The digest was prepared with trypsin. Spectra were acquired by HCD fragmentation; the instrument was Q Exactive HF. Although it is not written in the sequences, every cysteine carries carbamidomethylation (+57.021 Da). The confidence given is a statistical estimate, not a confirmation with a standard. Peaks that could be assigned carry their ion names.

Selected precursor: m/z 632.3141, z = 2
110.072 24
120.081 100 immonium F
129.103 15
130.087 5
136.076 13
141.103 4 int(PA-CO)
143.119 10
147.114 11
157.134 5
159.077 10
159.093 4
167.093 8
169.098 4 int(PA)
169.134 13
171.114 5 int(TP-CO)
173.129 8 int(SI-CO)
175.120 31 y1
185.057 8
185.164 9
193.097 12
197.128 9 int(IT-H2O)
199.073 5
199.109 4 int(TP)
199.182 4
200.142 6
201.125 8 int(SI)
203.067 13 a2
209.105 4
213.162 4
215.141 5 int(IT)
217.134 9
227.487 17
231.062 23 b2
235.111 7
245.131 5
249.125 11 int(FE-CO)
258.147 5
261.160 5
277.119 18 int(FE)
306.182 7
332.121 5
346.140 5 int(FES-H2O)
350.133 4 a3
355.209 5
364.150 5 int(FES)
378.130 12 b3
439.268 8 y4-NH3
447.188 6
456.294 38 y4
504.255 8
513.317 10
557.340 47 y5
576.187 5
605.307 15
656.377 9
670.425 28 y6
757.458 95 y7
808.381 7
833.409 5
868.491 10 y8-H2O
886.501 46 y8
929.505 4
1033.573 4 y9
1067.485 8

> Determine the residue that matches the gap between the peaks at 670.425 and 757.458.
The gap is 87.033, which matches serine (S), residue mass 87.032.

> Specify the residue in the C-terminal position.
R = arginine.

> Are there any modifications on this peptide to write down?
No modification to report.

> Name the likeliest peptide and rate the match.
1) DDFESITPAIR (99%)

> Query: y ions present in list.
y1, y4, y5, y6, y7, y8 and y9.

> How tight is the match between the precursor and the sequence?
Calculated m/z 632.3144 implies an error of -0.5 ppm.